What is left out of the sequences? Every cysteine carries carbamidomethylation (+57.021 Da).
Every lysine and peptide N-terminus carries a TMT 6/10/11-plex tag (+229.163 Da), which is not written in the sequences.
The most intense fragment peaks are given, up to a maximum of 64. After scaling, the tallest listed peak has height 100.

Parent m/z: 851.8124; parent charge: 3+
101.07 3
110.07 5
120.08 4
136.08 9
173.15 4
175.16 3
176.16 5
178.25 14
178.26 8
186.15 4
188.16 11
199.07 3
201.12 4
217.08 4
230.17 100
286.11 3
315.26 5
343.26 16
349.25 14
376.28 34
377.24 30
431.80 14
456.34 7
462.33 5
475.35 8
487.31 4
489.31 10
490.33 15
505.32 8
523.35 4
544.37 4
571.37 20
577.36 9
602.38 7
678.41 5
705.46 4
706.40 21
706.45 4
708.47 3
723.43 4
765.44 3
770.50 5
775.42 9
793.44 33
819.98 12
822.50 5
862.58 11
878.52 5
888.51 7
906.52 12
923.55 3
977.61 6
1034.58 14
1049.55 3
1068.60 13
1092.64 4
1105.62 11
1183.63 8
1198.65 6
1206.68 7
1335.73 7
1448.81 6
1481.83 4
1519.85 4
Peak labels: 376.28 = y1 +K, 505.32 = y2 +E, 862.58 = y3 +K, 431.80 = y3^2, 977.61 = y4 +D, 489.31 = y4^2, 1092.64 = y5 +D, 1206.68 = y6 +N, 1335.73 = y7 +E, 1448.81 = y8 +L, 1519.85 = y9 +A, 377.24 = b1 +F, 490.33 = b2 +L, 577.36 = b3 +S, 706.40 = b4 +E, 793.44 = b5 +S, 906.52 = b6 +I, 1034.58 = b7 +Q, 1105.62 = b8 +A, 487.31 = y2-H2O, 775.42 = b5-H2O, 888.51 = b6-H2O, 349.25 = a1, 462.33 = a2, 678.41 = a4, 765.44 = a5, 878.52 = a6, 199.07 = int(SE-H2O), 201.12 = int(LS), 217.08 = int(SE), 101.07 = Imm-Q, 120.08 = Imm-F, 230.17 = cleaved tag
Candidate peptides:
#1 FLSESIQALENDDKEK: high
Modifications: only the fixed ones
Formula: C104[13C]12H188N23[15N]3O37
Theoretical neutral mass: 2552.3942 Da
Precursor mass error: +8.3 ppm
Matched intensity: 67%
Backbone bonds with an ion: 15 of 15
Measured neutral mass: 2552.415 Da
Residues whose order the peaks leave open: none

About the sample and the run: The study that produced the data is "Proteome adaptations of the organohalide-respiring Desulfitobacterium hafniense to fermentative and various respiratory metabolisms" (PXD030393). Organism of origin: Desulfitobacterium hafniense DCB-2. Desulfitobacterium hafniense strain DCB-2 was grown in six conditions (pyruvate fermentation and five respiratory combinations of electron donors: pyruvate, lactate, H2; and acceptors: fumarate, the organohalide 3-chloro-4-hydroxyphenylacetate) to identify proteins linked to each energy metabolism. Triplicate cultures (18 samples) were split over two TMT10plex sets with a pooled bridge channel, each set fractionated into 12 OFF-Gel fractions. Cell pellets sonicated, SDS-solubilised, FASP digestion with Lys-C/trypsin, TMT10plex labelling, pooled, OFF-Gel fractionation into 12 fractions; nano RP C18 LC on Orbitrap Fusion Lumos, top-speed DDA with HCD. Experimental condition: strain: DCB-2; material: cells; extract: OFF-Gel peptide fraction; fraction: 01. Digestion enzyme: trypsin. Spectra from Orbitrap Fusion Lumos, fragmentation method HCD.